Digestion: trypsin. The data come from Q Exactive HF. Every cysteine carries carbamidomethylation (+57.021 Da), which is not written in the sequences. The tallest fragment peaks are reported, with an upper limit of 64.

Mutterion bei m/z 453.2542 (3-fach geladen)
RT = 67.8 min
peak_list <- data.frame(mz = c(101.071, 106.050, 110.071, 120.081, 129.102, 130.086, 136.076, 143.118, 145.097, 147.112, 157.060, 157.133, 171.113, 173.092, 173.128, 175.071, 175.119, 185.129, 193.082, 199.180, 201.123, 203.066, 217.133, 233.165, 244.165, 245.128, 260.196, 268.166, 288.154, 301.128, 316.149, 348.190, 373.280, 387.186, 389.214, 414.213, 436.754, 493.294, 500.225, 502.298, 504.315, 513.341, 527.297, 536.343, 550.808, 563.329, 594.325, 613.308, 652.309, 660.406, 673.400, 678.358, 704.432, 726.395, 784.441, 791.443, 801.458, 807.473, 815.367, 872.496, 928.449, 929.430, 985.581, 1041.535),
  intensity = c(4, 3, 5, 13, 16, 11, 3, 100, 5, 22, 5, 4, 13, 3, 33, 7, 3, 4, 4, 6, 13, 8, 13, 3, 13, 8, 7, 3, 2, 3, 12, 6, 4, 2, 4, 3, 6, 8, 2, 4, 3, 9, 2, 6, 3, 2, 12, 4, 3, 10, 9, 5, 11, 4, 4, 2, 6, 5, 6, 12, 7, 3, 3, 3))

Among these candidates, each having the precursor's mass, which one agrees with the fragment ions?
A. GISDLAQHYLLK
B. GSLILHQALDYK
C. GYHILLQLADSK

A
Matching b and y ions: 13 for A, 2 for B and 1 for C.

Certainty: 99%
Interpreted peaks:
147.11,y1
260.20,y2
373.28,y3
536.34,y4
673.40,y5
801.46,y6
872.50,y7
436.75,y7++
985.58,y8
493.29,y8++
550.81,y9++
594.33,y10++
171.11,b2
129.10,y1-H2O
130.09,y1-NH3
784.44,y6-NH3
143.12,a2
157.13,int LA-CO
173.13,int IS-CO
175.07,int SD-CO
185.13,int LA
201.12,int IS
203.07,int SD
301.13,int HY
316.15,int ISD
387.19,int SDLA
414.21,int HYL
500.23,int AQHY
527.30,int HYLL
101.07,immonium Q
110.07,immonium H
136.08,immonium Y